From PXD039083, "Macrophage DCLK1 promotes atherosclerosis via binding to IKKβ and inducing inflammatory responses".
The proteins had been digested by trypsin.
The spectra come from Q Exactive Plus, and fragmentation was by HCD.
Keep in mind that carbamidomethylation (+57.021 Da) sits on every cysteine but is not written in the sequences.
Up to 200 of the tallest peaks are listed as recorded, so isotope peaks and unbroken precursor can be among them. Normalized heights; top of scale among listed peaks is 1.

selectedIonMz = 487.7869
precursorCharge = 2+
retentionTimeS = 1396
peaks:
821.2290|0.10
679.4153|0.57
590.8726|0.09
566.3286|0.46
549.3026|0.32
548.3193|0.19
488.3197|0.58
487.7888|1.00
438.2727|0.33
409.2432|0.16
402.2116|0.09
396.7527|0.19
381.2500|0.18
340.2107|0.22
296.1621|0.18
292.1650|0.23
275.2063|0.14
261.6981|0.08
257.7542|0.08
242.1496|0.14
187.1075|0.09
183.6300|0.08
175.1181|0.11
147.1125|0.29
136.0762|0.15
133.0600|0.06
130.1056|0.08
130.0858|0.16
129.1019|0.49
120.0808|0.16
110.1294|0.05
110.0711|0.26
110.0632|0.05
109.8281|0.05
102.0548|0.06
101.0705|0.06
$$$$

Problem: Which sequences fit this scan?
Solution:
1. (-17.03)-QALLQYKK	firm, 99%

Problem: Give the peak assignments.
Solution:
101.0705 → imm(Q)
129.1019 → y1-H2O
130.0858 → y1-NH3
130.1056 → y1-H2O iso1
136.0762 → imm(Y)
147.1125 → y1
242.1496 → LQ internal
275.2063 → y2
292.1650 → YK internal
296.1621 → b3
340.2107 → y5++
381.2500 → a4
396.7527 → y6++
409.2432 → b4
438.2727 → y3
487.7888 → prec++
548.3193 → y4-H2O
549.3026 → y4-NH3
566.3286 → y4
679.4153 → y5

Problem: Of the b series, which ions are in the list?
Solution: b3 and b4.